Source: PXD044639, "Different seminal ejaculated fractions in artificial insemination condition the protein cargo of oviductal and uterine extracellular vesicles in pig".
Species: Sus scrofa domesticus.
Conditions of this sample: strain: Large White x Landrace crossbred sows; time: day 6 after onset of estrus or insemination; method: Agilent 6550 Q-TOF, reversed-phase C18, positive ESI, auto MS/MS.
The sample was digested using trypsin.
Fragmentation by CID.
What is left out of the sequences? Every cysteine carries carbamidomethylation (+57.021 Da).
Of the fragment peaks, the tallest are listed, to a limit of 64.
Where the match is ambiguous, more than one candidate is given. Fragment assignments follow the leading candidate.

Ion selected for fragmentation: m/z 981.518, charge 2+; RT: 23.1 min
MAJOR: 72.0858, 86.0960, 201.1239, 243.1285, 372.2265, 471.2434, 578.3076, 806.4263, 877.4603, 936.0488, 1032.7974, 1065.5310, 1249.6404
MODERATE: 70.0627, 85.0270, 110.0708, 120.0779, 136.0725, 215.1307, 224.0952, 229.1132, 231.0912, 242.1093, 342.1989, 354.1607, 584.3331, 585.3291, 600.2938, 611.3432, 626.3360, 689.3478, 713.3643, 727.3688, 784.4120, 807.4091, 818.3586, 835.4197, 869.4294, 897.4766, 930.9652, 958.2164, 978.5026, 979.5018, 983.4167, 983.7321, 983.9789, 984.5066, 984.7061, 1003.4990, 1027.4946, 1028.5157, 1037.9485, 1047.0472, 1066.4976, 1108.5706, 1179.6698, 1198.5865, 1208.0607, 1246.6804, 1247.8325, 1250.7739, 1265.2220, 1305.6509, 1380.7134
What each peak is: -
First choice: no reliable match
Observed mass: 1961.021 Da